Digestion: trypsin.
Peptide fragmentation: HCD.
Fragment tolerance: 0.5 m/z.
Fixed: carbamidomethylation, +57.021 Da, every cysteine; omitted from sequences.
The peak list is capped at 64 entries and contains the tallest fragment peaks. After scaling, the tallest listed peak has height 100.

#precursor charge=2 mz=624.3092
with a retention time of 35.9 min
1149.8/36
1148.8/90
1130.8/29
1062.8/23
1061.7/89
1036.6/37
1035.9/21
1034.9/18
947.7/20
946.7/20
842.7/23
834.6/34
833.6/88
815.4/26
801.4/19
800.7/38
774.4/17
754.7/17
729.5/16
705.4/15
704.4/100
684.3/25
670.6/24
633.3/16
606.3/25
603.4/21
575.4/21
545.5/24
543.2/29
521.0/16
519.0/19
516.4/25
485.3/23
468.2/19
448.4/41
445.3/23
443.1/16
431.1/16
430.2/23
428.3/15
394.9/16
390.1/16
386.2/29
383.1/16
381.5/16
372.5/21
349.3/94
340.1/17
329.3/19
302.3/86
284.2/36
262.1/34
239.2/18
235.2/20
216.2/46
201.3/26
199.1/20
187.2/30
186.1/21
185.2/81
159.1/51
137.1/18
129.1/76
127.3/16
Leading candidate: VSDLEANAVSKD (99%)
Mods: none | Elemental formula: C51H86N14O22 | Intensity explained: 49% | Bond coverage: 10 of 11 | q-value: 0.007 | From protein: Outer membrane protein SlpA (slpA, Q9RRB6) | Residues: 120-131 | Taxon: Deinococcus radiodurans | Observed mass: 1246.604 Da | Cleavage: one end was not made by the enzyme | Residues the ladder does not order: K11-D12
Labelled peaks:
a2: 159.1
b2: 187.2
y2: 262.1
b3-H2O: 284.2
b3: 302.3
y3: 349.3
y4: 448.4
a5: 516.4
y6: 633.3
y7: 704.4
y7+i: 705.4
b7: 729.5
b8: 800.7
y8-H2O: 815.4
y8: 833.6
y8+i: 834.6
y9: 946.7
y10: 1061.7
y10+i: 1062.8
y11: 1148.8
y11+i: 1149.8